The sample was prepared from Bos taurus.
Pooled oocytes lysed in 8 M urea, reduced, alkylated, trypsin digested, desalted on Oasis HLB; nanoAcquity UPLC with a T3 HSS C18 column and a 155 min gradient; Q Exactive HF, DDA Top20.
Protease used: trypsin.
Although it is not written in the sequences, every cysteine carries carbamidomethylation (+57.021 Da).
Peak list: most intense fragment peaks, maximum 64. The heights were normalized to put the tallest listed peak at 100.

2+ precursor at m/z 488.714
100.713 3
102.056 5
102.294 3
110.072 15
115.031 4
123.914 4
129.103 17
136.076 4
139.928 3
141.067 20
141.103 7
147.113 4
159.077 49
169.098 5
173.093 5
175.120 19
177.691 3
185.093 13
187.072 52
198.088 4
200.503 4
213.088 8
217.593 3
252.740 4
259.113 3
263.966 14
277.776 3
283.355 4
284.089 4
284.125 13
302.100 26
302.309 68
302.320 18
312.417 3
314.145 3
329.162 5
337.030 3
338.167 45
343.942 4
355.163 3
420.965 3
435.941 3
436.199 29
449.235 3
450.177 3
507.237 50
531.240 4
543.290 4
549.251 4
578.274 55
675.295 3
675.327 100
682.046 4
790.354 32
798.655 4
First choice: GEDPAATCR
Confidence: 0.99
Modified residues: only the fixed ones; Molecular formula: C37H61N13O16S; Calculated monoisotopic mass: 975.4080 Da; Matched intensity: 67%; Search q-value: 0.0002; Order taken from the database: G1-E2, T7-C8
Fragment assignments:
675.327	y(6)
578.274	y(5)
187.072	b(2)
507.237	y(4)
159.077	a(2)
338.167	y(6)++
790.354	y(7)
436.199	y(3)
302.100	b(3)
175.120	y(1)
284.125	internal DPA
185.093	internal DP-CO
213.088	internal DP
141.103	internal PA-CO
169.098	internal PA
102.056	immonium E
329.162	y(6)-H2O++
173.093	internal AT
284.089	b(3)-H2O
355.163	internal DPAA